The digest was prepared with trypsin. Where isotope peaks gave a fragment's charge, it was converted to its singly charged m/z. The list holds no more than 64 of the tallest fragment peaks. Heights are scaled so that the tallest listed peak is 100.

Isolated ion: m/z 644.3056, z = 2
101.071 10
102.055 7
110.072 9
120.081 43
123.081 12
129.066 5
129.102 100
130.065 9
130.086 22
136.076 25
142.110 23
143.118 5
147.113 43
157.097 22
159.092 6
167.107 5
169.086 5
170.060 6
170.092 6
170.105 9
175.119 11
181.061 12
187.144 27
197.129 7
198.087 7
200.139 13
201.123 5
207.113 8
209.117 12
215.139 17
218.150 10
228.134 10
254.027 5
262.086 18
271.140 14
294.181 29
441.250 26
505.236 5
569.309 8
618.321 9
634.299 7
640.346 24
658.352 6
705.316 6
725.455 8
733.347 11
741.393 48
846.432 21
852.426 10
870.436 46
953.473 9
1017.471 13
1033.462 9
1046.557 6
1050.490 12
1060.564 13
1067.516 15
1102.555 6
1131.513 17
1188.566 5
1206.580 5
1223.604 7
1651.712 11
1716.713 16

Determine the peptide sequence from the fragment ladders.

The precursor ion (m/z 644.3056, charge 2+) has a neutral mass of 1286.597 Da.

For the y series, read from the C-terminus and start from water plus a proton (19.018):
y1 147.113: +128.095 = K
y2 294.181: +147.068 = F
y3 441.250: +147.069 = F
y4 569.309: +128.059 = Q
y5 640.346: +71.037 = A
y6 741.393: +101.047 = T
y7 870.436: +129.043 = E
y8 1017.471: +147.035 = M(+15.99)
y9 1131.513: +114.042 = N
Subtract the last y ion from the whole peptide (MH+): 156.09 = a gap that may be R, or G + V (this step gives no order)

b ions, from the N-terminus, starting at a proton (1.007):
b? 157.097: +156.090 = a gap that may be R, or G + V (this step gives no order)
b? 271.140: +114.043 = N

The steps fix <gap 156.090>NM[+15.9949]ETAQFFK, where a mass stands for residues that they leave open.

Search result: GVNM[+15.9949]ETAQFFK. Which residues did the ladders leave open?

- GV: calculated 156.090, observed 156.090
Calculated mass 1286.597 Da; observed 1286.597 Da.

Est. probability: 0.99
Peaks accounted for: 129.102: a2, 741.393: y6, 870.436: y7, 120.081: immonium F, 147.113: y1, 294.181: y2, 441.250: y3, 640.346: y5, 157.097: b2, 130.086: y1-NH3, 262.086: int(NM[+15.9949]), 1131.513: y9, 1067.516: y9-CH4SO, 271.140: b3, 1017.471: y8, 101.071: immonium Q, 852.426: y7-H2O, 953.473: y8-CH4SO, 569.309: y4, 102.055: immonium E